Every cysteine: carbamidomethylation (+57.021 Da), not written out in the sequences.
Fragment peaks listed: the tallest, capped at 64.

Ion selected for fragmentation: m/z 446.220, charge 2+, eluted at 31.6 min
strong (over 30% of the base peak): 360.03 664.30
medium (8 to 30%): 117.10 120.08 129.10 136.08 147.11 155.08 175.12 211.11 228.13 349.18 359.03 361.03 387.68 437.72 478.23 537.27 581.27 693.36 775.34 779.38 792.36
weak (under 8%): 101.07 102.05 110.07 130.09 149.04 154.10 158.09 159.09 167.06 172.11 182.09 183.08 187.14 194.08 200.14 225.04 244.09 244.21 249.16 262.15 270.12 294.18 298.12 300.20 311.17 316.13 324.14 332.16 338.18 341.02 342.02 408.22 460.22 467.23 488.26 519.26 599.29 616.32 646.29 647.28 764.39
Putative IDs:
1. VQWESSR (confidence 99%)
Modified residues: none; Formula: C38H58N12O13; Monoisotopic mass: 890.4246 Da; Share of listed intensity explained: 44%; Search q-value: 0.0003; Order not shown by the fragments: none
Marked peaks: 101.07 -> Imm-Q, 102.05 -> Imm-E, 158.09 -> y1-17, 159.09 -> Imm-W, 175.12 -> y1, 200.14 -> a2, 211.11 -> b2-17, 228.13 -> b2, 262.15 -> y2, 298.12 -> int(WE-18), 316.13 -> int(WE), 324.14 -> y5-17^2, 332.16 -> y3-17, 349.18 -> y3, 387.68 -> y6-18^2, 460.22 -> y4-18, 478.23 -> y4, 646.29 -> y5-18, 647.28 -> y5-17, 664.30 -> y5, 775.34 -> y6-17, 792.36 -> y6
Probably mixed in: QAGVENFK (2+, m/z 446.73): 147.11 -> y1, 294.18 -> y2, 408.22 -> y3, 537.27 -> y4, 693.36 -> y6, 764.39 -> y7

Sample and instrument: The biological material was derived from Entamoeba histolytica HM-1:IMSS. Conditions of this sample: strain: HM-1:IMSS; material: trophozoites; genotype: empty vector (pEhEx-HA mock); treatment: DSP crosslinking; medium: BIS medium; extract: anti-HA co-immunoprecipitation eluate. Peptides were produced with trypsin as the protease. Tandem mass spectra were obtained on Orbitrap Fusion Lumos.